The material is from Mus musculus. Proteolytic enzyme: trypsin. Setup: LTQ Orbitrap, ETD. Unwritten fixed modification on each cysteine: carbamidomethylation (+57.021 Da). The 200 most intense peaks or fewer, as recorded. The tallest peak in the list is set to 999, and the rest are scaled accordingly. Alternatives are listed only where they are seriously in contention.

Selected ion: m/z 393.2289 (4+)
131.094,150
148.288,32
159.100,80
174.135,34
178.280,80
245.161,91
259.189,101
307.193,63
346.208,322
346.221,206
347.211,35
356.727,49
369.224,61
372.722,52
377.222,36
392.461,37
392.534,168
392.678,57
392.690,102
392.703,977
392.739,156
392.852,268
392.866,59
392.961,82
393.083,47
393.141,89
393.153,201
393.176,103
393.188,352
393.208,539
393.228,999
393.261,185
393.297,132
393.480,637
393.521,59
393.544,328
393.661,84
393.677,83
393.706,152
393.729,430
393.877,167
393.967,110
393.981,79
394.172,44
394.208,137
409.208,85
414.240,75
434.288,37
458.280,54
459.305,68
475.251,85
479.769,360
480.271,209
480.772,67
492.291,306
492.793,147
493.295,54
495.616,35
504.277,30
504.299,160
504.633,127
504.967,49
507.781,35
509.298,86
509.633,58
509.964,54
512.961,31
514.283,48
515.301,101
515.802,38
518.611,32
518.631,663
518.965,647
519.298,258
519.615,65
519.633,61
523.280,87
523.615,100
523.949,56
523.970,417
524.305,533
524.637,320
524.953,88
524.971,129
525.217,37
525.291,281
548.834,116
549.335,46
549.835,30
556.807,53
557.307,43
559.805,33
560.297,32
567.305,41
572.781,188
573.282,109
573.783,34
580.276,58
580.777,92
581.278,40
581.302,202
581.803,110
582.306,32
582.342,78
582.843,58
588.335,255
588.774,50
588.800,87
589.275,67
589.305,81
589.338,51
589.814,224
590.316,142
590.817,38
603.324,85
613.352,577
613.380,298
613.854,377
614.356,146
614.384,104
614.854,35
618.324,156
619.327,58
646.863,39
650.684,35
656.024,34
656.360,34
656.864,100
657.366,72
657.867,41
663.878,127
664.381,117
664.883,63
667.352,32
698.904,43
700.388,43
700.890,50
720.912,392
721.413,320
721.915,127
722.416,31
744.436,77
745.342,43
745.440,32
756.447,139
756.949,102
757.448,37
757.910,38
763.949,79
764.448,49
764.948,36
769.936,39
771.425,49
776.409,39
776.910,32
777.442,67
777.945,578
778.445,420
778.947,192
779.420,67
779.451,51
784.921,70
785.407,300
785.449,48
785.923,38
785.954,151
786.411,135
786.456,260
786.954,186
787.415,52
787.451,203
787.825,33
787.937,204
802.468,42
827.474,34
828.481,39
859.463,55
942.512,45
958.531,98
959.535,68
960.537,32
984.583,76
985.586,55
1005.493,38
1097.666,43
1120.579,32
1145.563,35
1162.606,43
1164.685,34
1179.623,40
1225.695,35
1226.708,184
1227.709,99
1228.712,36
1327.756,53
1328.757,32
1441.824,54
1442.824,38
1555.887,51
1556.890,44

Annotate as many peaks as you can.
131.094,z1+
259.189,z2+
346.221,z3+
459.305,z4+
613.380,z6+
307.193,z6++
356.727,z7++
827.474,z8+
414.240,z8++
492.291,z9++
548.834,z10++
663.878,z12++
245.161,c2+
346.208,c3+
475.251,c4+
588.335,c5+
744.436,c6+
372.722,c6++
859.463,c7+
958.531,c8+
479.769,c8++
556.807,c10++
1225.695,c11+
613.352,c11++
656.864,c12++
720.912,c13++
614.384,z6+H+
828.481,z8+H+
984.583,z9+H+
1097.666,z10+H+
1226.708,z11+H+
1327.756,z12+H+
393.228,precursor++++
523.970,precursor+++
785.449,precursor++
347.211,c3+ 13C
393.480,precursor++++ 13C
480.271,c8++ 13C
480.772,c8++ 13C2
492.793,z9++ 13C
493.295,z9++ 13C2
524.305,precursor+++ 13C
524.637,precursor+++ 13C2
524.971,precursor+++ 13C3
549.335,z10++ 13C
549.835,z10++ 13C2
557.307,c10++ 13C
613.854,c11++ 13C
614.356,c11++ 13C2
614.854,c11++ 13C3
657.366,c12++ 13C
657.867,c12++ 13C2
664.381,z12++ 13C
664.883,z12++ 13C2
721.413,c13++ 13C
721.915,c13++ 13C2
722.416,c13++ 13C3
745.440,c6+ 13C
959.535,c8+ 13C
960.537,c8+ 13C2
985.586,z9+H+ 13C
1227.709,z11+H+ 13C
1228.712,z11+H+ 13C2
1328.757,z12+H+ 13C

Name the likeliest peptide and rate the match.
#1 LNTEIRDVGPLSKK (very high, 99%)

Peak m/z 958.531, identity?
Ion c8+ is the peak at m/z 958.531: the first 8 residues (LNTEIRDV), charge 1+.

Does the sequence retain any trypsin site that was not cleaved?
Cleavage was missed after R6 and K13, for a total of 2.

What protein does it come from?
Ephrin type-A receptor 4 (Epha4, Q03137), residues 166 to 179.

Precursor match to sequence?
Calculated m/z: 393.2294; error: -1.3 ppm.